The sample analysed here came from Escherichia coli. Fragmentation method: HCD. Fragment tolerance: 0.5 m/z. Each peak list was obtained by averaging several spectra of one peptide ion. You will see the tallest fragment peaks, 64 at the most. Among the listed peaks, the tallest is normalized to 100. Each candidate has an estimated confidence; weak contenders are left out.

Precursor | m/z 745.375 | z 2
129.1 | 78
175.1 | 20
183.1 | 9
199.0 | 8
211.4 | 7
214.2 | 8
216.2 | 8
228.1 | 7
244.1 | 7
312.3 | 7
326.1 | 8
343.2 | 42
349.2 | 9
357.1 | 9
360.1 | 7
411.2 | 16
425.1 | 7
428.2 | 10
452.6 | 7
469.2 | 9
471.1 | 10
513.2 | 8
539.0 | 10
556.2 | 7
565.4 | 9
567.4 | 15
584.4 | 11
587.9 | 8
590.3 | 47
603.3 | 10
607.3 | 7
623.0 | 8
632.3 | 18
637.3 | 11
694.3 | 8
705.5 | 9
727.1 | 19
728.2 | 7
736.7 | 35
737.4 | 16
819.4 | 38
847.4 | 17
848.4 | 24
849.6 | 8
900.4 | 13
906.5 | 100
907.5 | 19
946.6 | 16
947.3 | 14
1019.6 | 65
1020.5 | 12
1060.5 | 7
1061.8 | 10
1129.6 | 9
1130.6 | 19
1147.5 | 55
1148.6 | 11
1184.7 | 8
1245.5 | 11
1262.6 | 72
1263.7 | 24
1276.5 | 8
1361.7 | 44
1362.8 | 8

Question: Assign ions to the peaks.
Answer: 175.1: y1 +R, 590.3: y5, 819.4: y7 +ND, 906.5: y8 +S, 1019.6: y9 +L, 1147.5: y10 +Q, 1262.6: y11 +D, 1361.7: y12 +V, 228.1: b2 +KV, 343.2: b3 +D, 584.4: b5 +QL, 900.4: b8 +SND, 1184.7: b11 +VNA, 360.1: y3-NH3, 1129.6: y10-H2O, 1130.6: y10-NH3, 565.4: y10-H2O++, 1245.5: y11-NH3, 623.0: y11-H2O++, 326.1: b3-NH3, 567.4: b5-NH3, 556.2: a5, 736.7: p-H2O++, 907.5: y8 M+1, 1020.5: y9 M+1, 1148.6: y10 M+1, 1263.7: y11 M+1, 1362.8: y12 M+1

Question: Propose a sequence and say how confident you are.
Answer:
1. KVDQLSNDVNAMR, 99%